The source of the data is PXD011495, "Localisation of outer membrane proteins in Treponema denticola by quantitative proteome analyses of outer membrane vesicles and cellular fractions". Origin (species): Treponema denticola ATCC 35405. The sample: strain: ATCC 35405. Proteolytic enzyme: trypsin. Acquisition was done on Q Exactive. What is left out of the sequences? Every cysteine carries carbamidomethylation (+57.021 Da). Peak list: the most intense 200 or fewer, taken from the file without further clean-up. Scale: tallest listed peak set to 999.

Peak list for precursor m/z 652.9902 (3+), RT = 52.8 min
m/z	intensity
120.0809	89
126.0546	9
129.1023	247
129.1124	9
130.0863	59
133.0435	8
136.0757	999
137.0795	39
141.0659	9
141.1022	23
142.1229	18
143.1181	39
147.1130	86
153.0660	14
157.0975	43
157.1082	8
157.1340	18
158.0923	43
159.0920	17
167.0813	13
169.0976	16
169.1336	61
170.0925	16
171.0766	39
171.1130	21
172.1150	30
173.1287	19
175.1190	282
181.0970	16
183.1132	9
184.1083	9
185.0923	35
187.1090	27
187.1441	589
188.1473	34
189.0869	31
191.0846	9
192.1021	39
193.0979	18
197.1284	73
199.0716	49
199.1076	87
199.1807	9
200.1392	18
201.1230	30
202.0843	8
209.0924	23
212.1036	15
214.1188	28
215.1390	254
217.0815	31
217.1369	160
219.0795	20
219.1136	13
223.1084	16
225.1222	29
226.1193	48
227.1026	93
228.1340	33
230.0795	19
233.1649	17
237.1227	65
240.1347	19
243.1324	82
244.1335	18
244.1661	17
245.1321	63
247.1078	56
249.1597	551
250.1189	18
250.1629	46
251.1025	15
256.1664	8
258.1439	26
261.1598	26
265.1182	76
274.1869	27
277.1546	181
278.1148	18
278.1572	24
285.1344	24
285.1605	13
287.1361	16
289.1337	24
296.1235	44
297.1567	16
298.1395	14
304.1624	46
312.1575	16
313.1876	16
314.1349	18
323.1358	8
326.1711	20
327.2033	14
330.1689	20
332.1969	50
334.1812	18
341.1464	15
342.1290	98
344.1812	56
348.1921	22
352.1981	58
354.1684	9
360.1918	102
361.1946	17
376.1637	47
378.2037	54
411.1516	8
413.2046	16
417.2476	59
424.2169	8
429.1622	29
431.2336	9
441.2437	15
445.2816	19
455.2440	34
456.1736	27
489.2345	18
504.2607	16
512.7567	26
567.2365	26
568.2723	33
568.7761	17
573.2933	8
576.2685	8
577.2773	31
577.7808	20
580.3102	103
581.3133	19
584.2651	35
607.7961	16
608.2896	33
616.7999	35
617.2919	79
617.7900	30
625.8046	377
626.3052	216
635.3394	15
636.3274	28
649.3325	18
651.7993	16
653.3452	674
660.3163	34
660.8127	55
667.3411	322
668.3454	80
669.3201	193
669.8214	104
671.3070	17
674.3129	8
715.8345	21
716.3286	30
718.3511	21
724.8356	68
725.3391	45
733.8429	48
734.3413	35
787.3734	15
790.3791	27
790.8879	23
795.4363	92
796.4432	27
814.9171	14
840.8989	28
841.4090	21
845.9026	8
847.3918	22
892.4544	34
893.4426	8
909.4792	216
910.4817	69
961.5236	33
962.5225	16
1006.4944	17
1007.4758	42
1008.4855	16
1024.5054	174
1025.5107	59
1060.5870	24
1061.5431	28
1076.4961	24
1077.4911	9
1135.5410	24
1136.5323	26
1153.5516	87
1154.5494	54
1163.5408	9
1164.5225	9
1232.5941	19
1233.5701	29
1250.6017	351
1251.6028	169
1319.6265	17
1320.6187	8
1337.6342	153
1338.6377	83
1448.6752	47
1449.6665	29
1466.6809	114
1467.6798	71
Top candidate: IYTIESPEDNKSYLER
How sure: confident
Monoisotopic mass: 1955.9476 Da; Explained intensity: 73%; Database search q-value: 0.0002; Measured neutral mass: 1955.949 Da; Residues whose order the peaks leave open: I1-Y2
Labelled peaks: 136.0757: imm(Y), 187.1441: internal-TI-CO, 249.1597: a(2)+, 625.8046: y(10)++, 1250.6017: y(10)+, 667.3411: y(5)+, 175.1190: y(1)+, 215.1390: internal-TI, 626.3052: y(10)++ iso1, 909.4792: y(7)+, 669.3201: y(11)++, 277.1546: b(2)+, 1024.5054: y(8)+, 1251.6028: y(10)+ iso1, 1337.6342: y(11)+, 1466.6809: y(12)+, 669.8214: y(11)++ iso1, 580.3102: y(4)+, 360.1918: b(3)-H2O+, 342.1290: internal-PED, 227.1026: internal-PE, 795.4363: y(6)+, 199.1076: internal-PE-CO, 1153.5516: y(9)+, 1338.6377: y(11)+ iso1, 243.1324: internal-IE, 668.3454: y(5)+ iso1, 617.2919: y(10)-NH3++, 265.1182: internal-YT, 197.1284: internal-TI-H2O, 1467.6798: y(12)+ iso1, 910.4817: y(7)+ iso1, 724.8356: y(12)-H2O++, 237.1227: internal-YT-CO, 417.2476: y(3)+, 1025.5107: y(8)+ iso1, 247.1078: internal-YT-H2O, 344.1812: internal-TIE, 660.8127: y(11)-NH3++, 378.2037: b(3)+, 1154.5494: y(9)+ iso1, 199.0716: internal-ES-H2O, 733.8429: y(12)++, 1448.6752: y(12)-H2O+, 304.1624: y(2)+, 250.1629: a(2)+ iso1, 725.3391: y(12)-H2O++ iso1, 296.1235: internal-ESP-H2O, 157.0975: internal-SP-CO, 158.0923: y(1)-NH3+, 1007.4758: y(8)-NH3+, 137.0795: imm(Y) iso1, 616.7999: y(10)-H2O++, 584.2651: internal-PEDNK, 734.3413: y(12)++ iso1, 185.0923: internal-SP, 188.1473: internal-TI-CO iso1, 660.3163: y(11)-H2O++, 892.4544: y(7)-NH3+, 455.2440: y(7)++, 568.2723: y(9)-H2O++, 189.0869: internal-ES-CO, 577.2773: y(9)++, 217.0815: internal-ES, 617.7900: y(10)-NH3++ iso1, 1449.6665: y(12)-H2O+ iso1, 429.1622: internal-SPED, 1233.5701: y(10)-NH3+, 225.1222: internal-IE-H2O, 456.1736: internal-PEDN, 790.3791: y(13)++, 796.4432: y(6)+ iso1, 512.7567: y(8)++, 1136.5323: y(9)-NH3+, 1135.5410: y(9)-H2O+, 278.1572: b(2)+ iso1, 790.8879: y(13)++ iso1, 209.0924: internal-PE-H2O, 330.1689: internal-IES, 577.7808: y(9)++ iso1, 326.1711: internal-TIE-H2O, 581.3133: y(4)+ iso1, 230.0795: internal-DN, 1232.5941: y(10)-H2O+, 314.1349: internal-ESP, 244.1335: internal-IE iso1, 649.3325: y(5)-H2O+, 1319.6265: y(11)-H2O+, 361.1946: b(3)-H2O+ iso1, 1006.4944: y(8)-H2O+, 568.7761: y(9)-H2O++ iso1, 1008.4855: y(8)-NH3+ iso1, 223.1084: internal-SY-CO, 287.1361: y(2)-NH3+, 312.1575: internal-IES-H2O, 251.1025: internal-SY, 167.0813: internal-SP-H2O, 129.1124: imm(R), 157.1082: y(1)-H2O+, 202.0843: internal-DN-CO, 1320.6187: y(11)-H2O+ iso1